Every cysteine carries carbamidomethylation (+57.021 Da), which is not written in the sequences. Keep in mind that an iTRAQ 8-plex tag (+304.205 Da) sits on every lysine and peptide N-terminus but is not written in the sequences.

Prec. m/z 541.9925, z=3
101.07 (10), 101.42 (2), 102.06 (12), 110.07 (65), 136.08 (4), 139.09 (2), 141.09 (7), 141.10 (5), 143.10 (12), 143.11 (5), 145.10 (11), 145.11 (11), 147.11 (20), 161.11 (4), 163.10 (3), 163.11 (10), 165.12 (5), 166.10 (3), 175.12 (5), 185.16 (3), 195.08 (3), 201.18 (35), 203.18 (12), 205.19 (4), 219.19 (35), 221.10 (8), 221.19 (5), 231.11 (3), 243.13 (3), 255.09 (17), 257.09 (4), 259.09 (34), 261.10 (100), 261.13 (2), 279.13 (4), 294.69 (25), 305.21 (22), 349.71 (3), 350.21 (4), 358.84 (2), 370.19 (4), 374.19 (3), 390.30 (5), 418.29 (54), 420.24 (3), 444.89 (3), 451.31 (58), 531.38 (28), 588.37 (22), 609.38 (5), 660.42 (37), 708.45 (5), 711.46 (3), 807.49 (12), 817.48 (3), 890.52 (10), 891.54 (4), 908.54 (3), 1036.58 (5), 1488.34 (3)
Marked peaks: immonium Q = 101.07, immonium E = 102.06, immonium H = 110.07, int. LE = 243.13, y2++ = 294.69, whole tag = 305.21, y3-NH3++ = 350.21, a1 = 390.30, b1 = 418.29, y1 = 451.31, b2 = 531.38, y2 = 588.37, b3 = 660.42, b4 = 807.49, y4 = 817.48, b5-H2O = 890.52, b5 = 908.54, b6 = 1036.58
Sequence: ILEFTQHK
Probability: 0.99
Mods: only the fixed ones; Formula: C61[13C]14H122N18[15N]2O19; Precursor error: -3.0 ppm; Share of listed intensity explained: 48%; Bond coverage: 7 of 7; Precursor neutral mass: 1622.956 Da; Order not fixed by the main ion series: none

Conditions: Sample from Prorocentrum donghaiense. Sample details: material: cells; medium: K medium in filtered seawater (30 psu); itraq mix: 19, 22, 25 and 28 °C, two biological replicates each. enzyme=trypsin. The spectra come from Q Exactive, and fragmentation was by HCD.